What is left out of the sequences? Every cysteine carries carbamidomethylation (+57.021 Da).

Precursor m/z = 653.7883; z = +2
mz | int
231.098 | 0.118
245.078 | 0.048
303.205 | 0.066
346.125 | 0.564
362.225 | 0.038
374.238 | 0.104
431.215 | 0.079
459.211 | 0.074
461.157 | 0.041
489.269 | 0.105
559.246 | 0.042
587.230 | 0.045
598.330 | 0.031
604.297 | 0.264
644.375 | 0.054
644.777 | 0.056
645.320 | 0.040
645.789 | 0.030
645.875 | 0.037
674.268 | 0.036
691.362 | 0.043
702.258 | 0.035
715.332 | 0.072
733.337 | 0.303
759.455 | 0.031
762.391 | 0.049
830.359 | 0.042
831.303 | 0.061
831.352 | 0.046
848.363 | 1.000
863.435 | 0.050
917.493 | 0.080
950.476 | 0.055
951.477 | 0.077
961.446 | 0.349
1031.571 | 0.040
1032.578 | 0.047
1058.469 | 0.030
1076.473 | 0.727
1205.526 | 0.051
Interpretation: TEDIDEDDAGVK (99%)
Modified residues: none
Chemical formula: C52H83N13O26
Calculated monoisotopic mass: 1305.5572 Da
Precursor error: +3.7 ppm
Matched intensity: 81%
Bonds covered: 9 of 11
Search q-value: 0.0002
Observed mass: 1305.562 Da
Peak labels:
mz,ion
231.10,b2+
245.08,int ED
303.21,y3+
346.13,b3+
374.24,y4+
431.22,a4+
459.21,b4+
489.27,y5+
604.30,y6+
644.78,p-H2O++
715.33,y7-H2O+
733.34,y7+
830.36,y8-H2O+
831.35,y8-NH3+
848.36,y8+
961.45,y9+
1058.47,y10-H2O+
1076.47,y10+
1205.53,y11+

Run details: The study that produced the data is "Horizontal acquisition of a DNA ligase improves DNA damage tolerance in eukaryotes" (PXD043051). Organism(s): Adineta vaga. Sample details: material: whole animal soluble protein extract. Proteins were subjected to digestion with trypsin. Spectrometer: timsTOF Pro.